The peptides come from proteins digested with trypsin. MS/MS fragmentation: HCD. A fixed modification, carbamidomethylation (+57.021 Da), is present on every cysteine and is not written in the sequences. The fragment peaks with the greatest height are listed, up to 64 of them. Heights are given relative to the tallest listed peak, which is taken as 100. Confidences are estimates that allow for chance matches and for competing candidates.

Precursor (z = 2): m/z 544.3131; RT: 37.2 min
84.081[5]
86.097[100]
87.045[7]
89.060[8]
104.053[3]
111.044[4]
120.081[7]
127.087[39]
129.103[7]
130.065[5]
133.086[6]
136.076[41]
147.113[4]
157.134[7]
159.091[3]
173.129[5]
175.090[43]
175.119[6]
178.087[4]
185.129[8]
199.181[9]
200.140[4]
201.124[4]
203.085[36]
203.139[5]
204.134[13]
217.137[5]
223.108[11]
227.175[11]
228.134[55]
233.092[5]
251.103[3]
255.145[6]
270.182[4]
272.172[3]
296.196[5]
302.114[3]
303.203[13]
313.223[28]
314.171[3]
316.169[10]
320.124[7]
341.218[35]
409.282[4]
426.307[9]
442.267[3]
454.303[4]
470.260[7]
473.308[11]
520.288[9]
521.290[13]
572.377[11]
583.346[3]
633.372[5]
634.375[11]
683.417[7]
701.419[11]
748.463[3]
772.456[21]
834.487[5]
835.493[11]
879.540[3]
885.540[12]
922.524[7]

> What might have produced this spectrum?
AMLAEVGLVGK
Reliability: firm
Also possible: none

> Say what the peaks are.
immonium K-NH3 84.081; immonium L/I 86.097; immonium M 104.053; y1-H2O 129.103; y1 147.113; a2 175.090; b2 203.085; y2 204.134; internal-VGL 270.182; y3 303.203; internal-LAE 314.171; b3 316.169; y5 473.308; y6 572.377; y7 701.419; y8 772.456; y9 885.540

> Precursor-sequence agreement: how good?
From the calculated m/z, 544.3126, an error of +0.9 ppm follows.

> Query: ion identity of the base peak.
m/z 86.097 is due to immonium L/I, that is, the immonium ion of leucine or isoleucine.

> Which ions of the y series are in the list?
y1, y2, y3, y5, y6, y7, y8 and y9.